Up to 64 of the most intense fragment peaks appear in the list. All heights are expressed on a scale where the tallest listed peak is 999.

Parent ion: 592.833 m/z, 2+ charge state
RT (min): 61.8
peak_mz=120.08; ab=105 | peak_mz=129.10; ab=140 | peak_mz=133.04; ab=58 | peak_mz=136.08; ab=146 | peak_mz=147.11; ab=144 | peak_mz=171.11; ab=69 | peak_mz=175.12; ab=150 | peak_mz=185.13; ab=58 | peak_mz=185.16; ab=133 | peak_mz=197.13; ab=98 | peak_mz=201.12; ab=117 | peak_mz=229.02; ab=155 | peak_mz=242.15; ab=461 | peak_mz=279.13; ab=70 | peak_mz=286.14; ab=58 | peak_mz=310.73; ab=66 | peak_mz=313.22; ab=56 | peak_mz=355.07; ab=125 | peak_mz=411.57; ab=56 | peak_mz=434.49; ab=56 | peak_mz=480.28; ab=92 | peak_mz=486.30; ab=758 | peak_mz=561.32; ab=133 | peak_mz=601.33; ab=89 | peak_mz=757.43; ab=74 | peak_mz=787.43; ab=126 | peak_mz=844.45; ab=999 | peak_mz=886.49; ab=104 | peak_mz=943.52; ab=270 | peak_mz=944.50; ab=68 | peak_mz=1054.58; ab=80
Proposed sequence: GALVGSVDPTLR
How sure: 99%
From protein: Histone deacetylase 5 (HDAC5, Q9UQL6) | Protein positions: 61-72
Assignments: y8 844.45, y4 486.30, b3 242.15, y9 943.52, y1 175.12, y7 787.43, y5 601.33, int AL 185.13

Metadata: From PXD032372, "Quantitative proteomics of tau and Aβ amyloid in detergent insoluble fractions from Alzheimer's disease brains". The sample comes from Homo sapiens. Sample details: material: frontal cortex; clinical group: Alzheimer's disease. Digested with trypsin. Fragmentation was carried out by HCD, with Orbitrap Eclipse as the instrument.